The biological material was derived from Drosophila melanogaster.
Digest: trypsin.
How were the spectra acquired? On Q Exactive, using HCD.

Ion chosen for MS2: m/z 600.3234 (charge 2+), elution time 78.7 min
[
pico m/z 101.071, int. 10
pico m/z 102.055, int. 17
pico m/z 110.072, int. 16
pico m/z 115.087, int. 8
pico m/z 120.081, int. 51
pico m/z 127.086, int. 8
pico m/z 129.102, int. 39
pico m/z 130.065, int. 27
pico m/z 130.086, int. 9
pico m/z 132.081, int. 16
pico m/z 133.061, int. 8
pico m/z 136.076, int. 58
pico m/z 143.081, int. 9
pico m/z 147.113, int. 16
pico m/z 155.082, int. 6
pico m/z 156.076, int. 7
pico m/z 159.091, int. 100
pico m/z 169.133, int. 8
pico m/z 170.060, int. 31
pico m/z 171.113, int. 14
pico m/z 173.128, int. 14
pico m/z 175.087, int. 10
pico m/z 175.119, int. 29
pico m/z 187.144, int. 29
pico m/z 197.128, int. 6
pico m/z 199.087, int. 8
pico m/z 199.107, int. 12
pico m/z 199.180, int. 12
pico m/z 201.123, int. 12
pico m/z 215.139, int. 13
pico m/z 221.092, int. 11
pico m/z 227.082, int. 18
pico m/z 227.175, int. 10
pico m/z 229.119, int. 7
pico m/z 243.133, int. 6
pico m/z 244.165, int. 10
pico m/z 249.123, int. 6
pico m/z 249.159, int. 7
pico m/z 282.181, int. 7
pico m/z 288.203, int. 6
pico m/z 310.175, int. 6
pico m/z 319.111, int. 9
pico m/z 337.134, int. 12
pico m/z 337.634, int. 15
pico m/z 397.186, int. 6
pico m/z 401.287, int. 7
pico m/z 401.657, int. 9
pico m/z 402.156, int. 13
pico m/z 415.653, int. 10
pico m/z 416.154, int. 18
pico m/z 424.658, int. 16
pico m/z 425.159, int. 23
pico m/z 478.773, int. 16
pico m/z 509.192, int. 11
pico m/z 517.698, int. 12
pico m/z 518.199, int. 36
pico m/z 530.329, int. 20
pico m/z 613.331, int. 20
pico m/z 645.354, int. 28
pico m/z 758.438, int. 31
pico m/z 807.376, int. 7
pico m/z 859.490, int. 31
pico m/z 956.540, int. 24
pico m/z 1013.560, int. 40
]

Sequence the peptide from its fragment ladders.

The neutral mass of the precursor (m/z 600.3234, 2+) is 1198.632 Da.

y series, reading in from the C-terminus, initial value water plus a proton (19.018):
y1 175.119: +156.101 = R
y2 288.203: +113.084 = L/I
y3 401.287: +113.084 = L/I
y4 530.329: +129.042 = E
y5 645.354: +115.025 = D
y6 758.438: +113.084 = L/I
y7 859.490: +101.052 = T
y8 956.540: +97.050 = P
y9 1013.560: +57.020 = G
What remains between the final y ion and the whole peptide (MH+)? 186.08 = W

Record: peptide WGPTLDEILR, matched; mass 1198.635 Da, calculated. The masses do not tell L from I, so that choice is not read from the ladders.

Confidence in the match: 99%
Peak assignments:
  102.055 imm. E
  159.091 imm. W
  175.119 y1
  288.203 y2
  401.287 y3
  478.773 y8 2+
  530.329 y4
  645.354 y5
  758.438 y6
  859.490 y7
  956.540 y8
  1013.560 y9